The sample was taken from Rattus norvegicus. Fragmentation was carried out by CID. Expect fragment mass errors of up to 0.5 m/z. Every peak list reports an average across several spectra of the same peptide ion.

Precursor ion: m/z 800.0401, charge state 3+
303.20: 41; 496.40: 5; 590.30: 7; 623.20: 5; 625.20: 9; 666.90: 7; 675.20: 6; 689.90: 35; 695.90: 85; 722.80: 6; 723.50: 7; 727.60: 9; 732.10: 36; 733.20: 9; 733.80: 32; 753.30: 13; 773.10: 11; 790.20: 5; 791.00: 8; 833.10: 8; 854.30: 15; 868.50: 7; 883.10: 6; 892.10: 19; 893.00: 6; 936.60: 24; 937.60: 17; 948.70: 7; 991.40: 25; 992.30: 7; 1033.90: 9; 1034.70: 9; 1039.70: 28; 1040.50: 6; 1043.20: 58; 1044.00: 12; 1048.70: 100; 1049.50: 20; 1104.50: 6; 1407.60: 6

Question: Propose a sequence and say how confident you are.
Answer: SLLPDHASDNPFLHTYGDDQR [very strong]

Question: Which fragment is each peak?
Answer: y2 = 303.20 | y5 = 590.30 | y6 = 753.30 | y7 = 854.30 | y8 = 991.40 | y8(2+) = 496.40 | y9 = 1104.50 | y12(2+) = 732.10 | y14(2+) = 833.10 | y15(2+) = 868.50 | y16(3+) = 625.20 | y18(2+) = 1043.20 | y19(3+) = 733.80 | b13 = 1407.60 | b14(2+) = 773.10 | b19(2+) = 1048.70 | y12-18(2+) = 722.80 | y18-18(2+) = 1033.90 | b19-18(2+) = 1039.70 | b9 or y16(2+) = 936.60 | y8 13C = 992.30

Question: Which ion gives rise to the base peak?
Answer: The peak at m/z 1048.70 is assigned to b19(2+), which represents the first 19 residues (SLLPDHASDNPFLHTYGDD), charge 2+.

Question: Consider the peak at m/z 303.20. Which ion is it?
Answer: Assignment for m/z 303.20: y2, i.e. the last 2 residues (QR), charge 1+.

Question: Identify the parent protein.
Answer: Glutamate receptor ionotropic, NMDA 2A (Grin2a, Q00959), residues 1356 to 1376.